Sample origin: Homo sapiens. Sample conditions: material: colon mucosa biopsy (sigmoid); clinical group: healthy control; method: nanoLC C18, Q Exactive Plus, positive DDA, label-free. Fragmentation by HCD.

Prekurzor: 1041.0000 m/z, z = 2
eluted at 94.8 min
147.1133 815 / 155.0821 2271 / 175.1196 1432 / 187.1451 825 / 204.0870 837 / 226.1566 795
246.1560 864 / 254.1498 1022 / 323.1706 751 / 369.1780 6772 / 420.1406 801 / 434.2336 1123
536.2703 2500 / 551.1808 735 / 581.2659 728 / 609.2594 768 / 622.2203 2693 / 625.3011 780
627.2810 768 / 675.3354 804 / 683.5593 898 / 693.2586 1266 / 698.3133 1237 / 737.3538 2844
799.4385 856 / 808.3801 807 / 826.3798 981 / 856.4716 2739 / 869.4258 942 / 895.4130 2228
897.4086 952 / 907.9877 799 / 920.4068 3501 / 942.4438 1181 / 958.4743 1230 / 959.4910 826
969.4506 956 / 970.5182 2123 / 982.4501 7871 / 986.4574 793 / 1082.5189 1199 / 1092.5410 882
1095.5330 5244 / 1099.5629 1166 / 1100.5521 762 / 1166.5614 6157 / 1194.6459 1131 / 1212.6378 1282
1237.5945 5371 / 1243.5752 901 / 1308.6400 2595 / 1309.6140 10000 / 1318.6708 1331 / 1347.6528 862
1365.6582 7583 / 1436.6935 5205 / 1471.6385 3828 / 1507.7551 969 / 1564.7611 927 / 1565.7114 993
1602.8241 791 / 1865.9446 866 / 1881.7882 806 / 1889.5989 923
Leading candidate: SGLGDSGAAGAAALSSASSETGTR
P(correct): 99%
Elemental formula: C81H137N27O37 | Mass error: +8.9 ppm | Explained intensity: 45% | Bond coverage: 14 of 23 | Source protein: Scaffold attachment factor B1 (SAFB, Q15424) | Organism: Homo sapiens
Explained peaks:
982.45	y10
1365.66	y15
1166.56	y12
1237.59	y13
1095.53	y11
1436.69	y16
737.35	y7
1308.64	y14
895.41	y9
175.12	y1
698.31	b9-H2O
434.23	y4
826.38	b11-H2O
1507.76	y17
897.41	b12-H2O
1564.76	y18
1347.65	y15-H2O
808.38	y8
986.46	b13
627.28	b8-H2O